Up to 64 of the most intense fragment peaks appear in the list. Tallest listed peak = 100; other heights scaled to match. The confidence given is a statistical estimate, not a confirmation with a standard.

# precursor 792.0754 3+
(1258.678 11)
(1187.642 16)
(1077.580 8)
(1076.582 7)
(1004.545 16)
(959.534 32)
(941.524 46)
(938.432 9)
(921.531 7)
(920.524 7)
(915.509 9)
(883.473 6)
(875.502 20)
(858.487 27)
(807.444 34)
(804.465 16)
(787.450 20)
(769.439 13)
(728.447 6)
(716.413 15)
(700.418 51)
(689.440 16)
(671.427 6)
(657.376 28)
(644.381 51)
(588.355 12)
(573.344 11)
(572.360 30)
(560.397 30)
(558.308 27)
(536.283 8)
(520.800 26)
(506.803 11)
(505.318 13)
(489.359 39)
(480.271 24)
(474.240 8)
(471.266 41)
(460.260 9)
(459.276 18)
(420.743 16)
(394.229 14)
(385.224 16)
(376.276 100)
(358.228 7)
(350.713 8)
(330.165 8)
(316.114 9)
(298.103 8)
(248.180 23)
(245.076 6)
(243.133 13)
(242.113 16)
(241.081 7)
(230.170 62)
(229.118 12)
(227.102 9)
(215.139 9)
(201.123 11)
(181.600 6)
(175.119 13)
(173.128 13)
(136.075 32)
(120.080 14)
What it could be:
1. (tmt)-ETLAYLSSLEEEGAM(ox)EK(tmt), probability 0.90
Modifications: a TMT 6/10/11-plex tag on the N-terminus, oxidation on M15 and a TMT 6/10/11-plex tag on K17
Molecular formula: C97[13C]8H170N20[15N]2O37S
Precursor mass error: +0.7 ppm
Explained intensity: 32%
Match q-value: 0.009
Protein: Huntingtin interacting protein 1 (Hip1, A0ABK0LGQ7)
Position in protein: 743-759
Observed mass: 2373.204 Da
Stretches of unproven order: E1-T2, S7-M15
Peak annotations:
* 136.075 = imm(Y)
* 230.170 = cleaved tag
* 298.103 = internal EEG-H2O
* 316.114 = internal EEG
* 330.165 = internal SLE
* 376.276 = y1
* 460.260 = b2
* 505.318 = y2
* 573.344 = b3
* 588.355 = y3-CH4SO
* 644.381 = b4
* 716.413 = y5-CH4SO
* 807.444 = b5
* 920.524 = b6
* 921.531 = b6 isotope
* 1076.582 = b8-H2O
* 1077.580 = b8-H2O isotope

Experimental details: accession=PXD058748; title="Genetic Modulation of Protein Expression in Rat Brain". Sample origin: Rattus norvegicus. Sample conditions: material: whole brain. The proteins had been digested by trypsin. Fragmentation: HCD; instrument: Orbitrap Fusion.